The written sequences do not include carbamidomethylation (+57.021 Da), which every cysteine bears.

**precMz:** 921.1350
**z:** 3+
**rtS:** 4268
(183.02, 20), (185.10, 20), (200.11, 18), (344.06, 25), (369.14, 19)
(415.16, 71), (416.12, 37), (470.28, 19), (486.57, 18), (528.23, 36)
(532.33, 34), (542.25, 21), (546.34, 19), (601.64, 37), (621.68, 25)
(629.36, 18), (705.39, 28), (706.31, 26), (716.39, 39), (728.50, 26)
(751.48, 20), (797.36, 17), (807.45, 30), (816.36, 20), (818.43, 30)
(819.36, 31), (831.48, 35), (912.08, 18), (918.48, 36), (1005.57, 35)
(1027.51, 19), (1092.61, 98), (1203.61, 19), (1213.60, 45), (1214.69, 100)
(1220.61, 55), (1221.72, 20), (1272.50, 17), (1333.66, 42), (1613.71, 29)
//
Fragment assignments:
185.10: y1
369.14: y3
532.33: y4
716.39: y6
728.50: b7
797.36: b8-H2O
831.48: y7
918.48: y8
1005.57: y9
1027.51: b10
1092.61: y10
1203.61: y11-NH3
1220.61: y11
1221.72: y11 M+1
1333.66: y12
Suggested sequence: VSPETVDSVIMGNVLQSSSDAIYLAR[Label:13C(6)15N(4)]
Certainty: fairly high, 90%
Modifications: a heavy SILAC label on R26
Elemental formula: C112[13C]6H195N27[15N]4O42S
Calculated mass: 2760.3879 Da
Precursor mass error: -1.7 ppm
Matched intensity: 40%
Bond coverage: 12 of 25
Species: Homo sapiens

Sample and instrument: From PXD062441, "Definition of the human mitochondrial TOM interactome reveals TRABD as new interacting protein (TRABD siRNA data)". The sample was prepared from Homo sapiens. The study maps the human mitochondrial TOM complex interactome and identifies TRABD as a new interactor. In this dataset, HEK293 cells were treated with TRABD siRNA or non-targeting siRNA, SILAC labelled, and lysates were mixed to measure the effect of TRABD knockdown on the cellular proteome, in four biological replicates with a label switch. Sample details: strain: HEK293 Flp-In T-REx; material: whole cell lysate; medium: SILAC DMEM high glucose with 10% dialyzed FBS; time: 72 h after siRNA transfection; silac mix: TRABD siRNA versus non-targeting siRNA. The proteins were cleaved with trypsin. Peptides were fragmented with HCD and the spectra were recorded on Orbitrap Ascend. MS2 resolution: low (0.5 m/z tolerance).